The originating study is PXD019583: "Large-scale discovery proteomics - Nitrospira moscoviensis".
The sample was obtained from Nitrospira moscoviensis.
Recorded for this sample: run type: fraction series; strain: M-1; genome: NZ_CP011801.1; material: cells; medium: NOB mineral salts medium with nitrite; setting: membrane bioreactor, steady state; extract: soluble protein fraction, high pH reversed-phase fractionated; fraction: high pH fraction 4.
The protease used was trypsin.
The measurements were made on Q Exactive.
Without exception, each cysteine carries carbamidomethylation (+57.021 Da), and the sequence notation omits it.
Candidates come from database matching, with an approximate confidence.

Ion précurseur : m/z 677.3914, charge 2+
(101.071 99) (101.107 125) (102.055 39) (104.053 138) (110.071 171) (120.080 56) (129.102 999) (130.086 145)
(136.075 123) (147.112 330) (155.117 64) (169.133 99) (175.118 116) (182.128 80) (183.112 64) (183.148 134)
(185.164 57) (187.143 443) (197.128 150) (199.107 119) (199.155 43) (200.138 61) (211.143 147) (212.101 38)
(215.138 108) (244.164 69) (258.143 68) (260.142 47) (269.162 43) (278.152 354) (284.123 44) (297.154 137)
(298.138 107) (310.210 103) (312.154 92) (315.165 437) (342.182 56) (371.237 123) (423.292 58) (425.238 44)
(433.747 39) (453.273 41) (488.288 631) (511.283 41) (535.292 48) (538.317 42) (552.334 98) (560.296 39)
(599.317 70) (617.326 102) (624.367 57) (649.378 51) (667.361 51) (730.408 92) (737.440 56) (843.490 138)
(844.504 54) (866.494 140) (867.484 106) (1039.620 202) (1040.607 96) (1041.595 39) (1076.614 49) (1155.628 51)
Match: KADPVLLEPIMK
Probability correct: 0.99
Lower-ranked matches: -
Mods: none
Elemental formula: C62H108N14O17S
Calculated monoisotopic mass: 1352.7738 Da
Precursor error: -4.1 ppm
Explained intensity: 70%
Bond coverage: 8 of 11
Taxon: Nitrospira moscoviensis
Order not fixed by the main ion series: K1-A2, P4-V5, P9-I10
Fragment matches:
147.11	y1 +K
278.15	y2 +M
488.29	y4 +PI
617.33	y5 +E
730.41	y6 +L
843.49	y7 +L
1039.62	y9 +PV
200.14	b2 +KA
315.17	b3 +D
511.28	b5 +PV
624.37	b6 +L
866.49	b8 +LE
433.75	b8^2
1076.61	b10 +PI
129.10	y1-H2O
130.09	y1-NH3
260.14	y2-H2O
599.32	y5-H2O
182.13	b2-H2O
183.11	b2-NH3
297.15	b3-H2O
298.14	b3-NH3
425.24	b8-NH3^2
101.11	a1
169.13	int. PV-CO
183.15	int. PI-CO
197.13	int. PV
211.14	int. PI
284.12	int. ADP
310.21	int. PVL
312.15	int. DPV
342.18	int. PIM
423.29	int. PVLL
552.33	int. PVLLE
102.06	immonium E
104.05	immonium M